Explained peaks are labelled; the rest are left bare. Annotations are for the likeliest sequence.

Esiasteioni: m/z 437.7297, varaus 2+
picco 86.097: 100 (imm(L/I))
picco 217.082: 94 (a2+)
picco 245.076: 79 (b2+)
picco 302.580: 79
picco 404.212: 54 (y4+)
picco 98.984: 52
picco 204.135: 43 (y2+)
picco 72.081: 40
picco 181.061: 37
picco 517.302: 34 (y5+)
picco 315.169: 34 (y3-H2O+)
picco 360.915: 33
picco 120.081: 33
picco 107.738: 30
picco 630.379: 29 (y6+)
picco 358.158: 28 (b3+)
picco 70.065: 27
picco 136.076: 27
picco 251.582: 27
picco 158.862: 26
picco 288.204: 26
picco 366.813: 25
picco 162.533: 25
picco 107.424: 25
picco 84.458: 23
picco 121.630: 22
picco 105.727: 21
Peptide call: DELLAEGK
Certainty: 98%
Chemical formula: C37H63N9O15
Theoretical neutral mass: 873.4444 Da
Matched intensity: 46%
Order not shown by the fragments: D1-E2, A5-E6, G7-K8

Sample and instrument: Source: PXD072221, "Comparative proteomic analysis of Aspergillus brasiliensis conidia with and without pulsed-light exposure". The sample material stems from Aspergillus brasiliensis CBS 101740. Sample details: strain: CBS 101740; material: conidia; treatment: untreated control; dose: 0 J/cm2. Digestion protease: trypsin. The peptides were measured on Q Exactive HF.